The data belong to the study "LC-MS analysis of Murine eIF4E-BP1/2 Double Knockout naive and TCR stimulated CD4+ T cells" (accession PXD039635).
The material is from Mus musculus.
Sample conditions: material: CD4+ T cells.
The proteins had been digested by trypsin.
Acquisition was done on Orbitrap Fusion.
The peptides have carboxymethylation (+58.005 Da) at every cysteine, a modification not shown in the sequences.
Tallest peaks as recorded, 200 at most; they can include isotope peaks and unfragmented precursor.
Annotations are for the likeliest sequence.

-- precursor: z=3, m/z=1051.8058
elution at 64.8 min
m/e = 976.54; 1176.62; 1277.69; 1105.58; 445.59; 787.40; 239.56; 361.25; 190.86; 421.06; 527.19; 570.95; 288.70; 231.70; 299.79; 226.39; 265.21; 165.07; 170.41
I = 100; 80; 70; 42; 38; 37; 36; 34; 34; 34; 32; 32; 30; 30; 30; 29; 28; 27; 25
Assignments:
| m/z | ion |
|---|---|
| 976.54 | y10 |
| 1176.62 | y12 |
| 1105.58 | y11 |
| 361.25 | y3 |
Best candidate: EVSENMEAEAENQAESQTAEGTVESAATIK
Reliability: low
Precursor neutral mass: 3152.396 Da